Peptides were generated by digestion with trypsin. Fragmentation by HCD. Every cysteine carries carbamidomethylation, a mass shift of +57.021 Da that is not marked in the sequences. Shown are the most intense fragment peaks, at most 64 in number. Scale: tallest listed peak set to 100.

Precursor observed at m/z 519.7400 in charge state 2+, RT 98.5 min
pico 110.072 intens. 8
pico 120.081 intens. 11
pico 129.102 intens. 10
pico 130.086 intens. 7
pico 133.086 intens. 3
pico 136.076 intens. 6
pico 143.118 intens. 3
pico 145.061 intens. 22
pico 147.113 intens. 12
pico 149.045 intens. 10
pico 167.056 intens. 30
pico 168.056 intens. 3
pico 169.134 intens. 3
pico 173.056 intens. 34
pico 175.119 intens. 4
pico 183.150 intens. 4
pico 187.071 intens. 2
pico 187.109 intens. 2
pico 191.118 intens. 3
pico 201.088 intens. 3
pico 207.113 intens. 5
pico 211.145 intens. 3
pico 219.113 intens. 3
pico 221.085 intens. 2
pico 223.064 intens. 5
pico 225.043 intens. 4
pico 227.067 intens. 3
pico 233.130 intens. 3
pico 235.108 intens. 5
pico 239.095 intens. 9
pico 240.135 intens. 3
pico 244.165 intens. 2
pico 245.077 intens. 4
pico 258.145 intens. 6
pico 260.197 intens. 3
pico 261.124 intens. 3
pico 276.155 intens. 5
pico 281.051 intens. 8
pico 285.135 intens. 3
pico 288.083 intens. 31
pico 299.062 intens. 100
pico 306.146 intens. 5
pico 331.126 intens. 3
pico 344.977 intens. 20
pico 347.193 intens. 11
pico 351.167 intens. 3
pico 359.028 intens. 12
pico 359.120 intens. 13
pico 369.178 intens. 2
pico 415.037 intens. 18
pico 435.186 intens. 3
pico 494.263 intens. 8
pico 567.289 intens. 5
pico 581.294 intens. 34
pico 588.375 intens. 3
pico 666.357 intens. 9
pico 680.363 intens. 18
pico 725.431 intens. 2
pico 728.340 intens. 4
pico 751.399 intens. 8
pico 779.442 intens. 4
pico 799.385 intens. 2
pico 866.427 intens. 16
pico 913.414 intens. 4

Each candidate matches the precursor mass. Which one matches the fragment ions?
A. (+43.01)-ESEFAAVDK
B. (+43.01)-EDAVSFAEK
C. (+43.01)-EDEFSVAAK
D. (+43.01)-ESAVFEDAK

Candidate B: (+43.01)-EDAVSFAEK. Matching b and y ions: 3 for A, 11 for B, 5 for C and 4 for D.

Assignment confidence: very high
Marked peaks: 147.113 (y(1)), 276.155 (y(2)), 347.193 (y(3)), 494.263 (y(4)), 581.294 (y(5)), 680.363 (y(6)), 751.399 (y(7)), 866.427 (y(8)), 173.056 (b(1)), 288.083 (b(2)), 359.120 (b(3)), 129.102 (y(1)-H2O), 130.086 (y(1)-NH3), 258.145 (y(2)-H2O), 145.061 (a(1)), 331.126 (a(3)), 187.071 (int(DA)), 187.109 (int(VS)), 191.118 (int(FA-CO)), 201.088 (int(AE)), 207.113 (int(SF-CO)), 219.113 (int(FA)), 235.108 (int(SF)), 306.146 (int(SFA)), 435.186 (int(SFAE)), 120.081 (F immonium)